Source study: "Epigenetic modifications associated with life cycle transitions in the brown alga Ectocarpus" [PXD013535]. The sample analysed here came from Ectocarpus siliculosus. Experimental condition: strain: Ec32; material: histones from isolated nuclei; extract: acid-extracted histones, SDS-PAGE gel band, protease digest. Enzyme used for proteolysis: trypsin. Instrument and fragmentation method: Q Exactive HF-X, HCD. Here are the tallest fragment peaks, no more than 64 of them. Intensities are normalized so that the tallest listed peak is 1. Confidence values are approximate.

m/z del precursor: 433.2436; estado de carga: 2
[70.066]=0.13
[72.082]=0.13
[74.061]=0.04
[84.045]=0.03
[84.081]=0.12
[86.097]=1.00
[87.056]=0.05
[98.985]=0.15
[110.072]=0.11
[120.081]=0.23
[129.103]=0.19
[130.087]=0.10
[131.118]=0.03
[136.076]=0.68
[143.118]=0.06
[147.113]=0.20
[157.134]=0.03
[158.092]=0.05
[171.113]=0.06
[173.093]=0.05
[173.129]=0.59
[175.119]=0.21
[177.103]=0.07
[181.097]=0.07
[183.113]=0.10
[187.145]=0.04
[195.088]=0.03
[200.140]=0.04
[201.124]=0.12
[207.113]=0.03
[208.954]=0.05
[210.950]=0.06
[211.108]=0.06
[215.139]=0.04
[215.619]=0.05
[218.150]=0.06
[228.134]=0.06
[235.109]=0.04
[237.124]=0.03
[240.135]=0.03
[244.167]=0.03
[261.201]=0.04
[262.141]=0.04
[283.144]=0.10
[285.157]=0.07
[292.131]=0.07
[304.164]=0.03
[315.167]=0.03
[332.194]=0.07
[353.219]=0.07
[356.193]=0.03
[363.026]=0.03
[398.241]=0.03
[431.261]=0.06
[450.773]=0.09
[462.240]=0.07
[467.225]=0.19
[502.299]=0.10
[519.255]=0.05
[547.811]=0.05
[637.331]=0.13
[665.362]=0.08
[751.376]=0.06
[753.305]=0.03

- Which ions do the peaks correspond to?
  - 147.113: y1
- 218.150: y2
- 332.194: y3
- 431.261: y4
- 502.299: y5
- 665.362: y6
- 201.124: b2
- 129.103: y1-H2O
- 130.087: y1-NH3
- 200.140: y2-H2O
- 315.167: y3-NH3
- 183.113: b2-H2O
- 173.129: a2
- 143.118: internal AV-CO
- 171.113: internal AV
- 207.113: internal YA-CO
- 235.109: internal YA
- 285.157: internal AVN
- 356.193: internal AVNA
- 72.082: imm. V
- 84.081: imm. K-NH3
- 86.097: imm. L/I
- 87.056: imm. N
- 136.076: imm. Y

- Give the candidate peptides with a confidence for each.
  SLYAVNAK
Probability: 99%
Not ruled out: -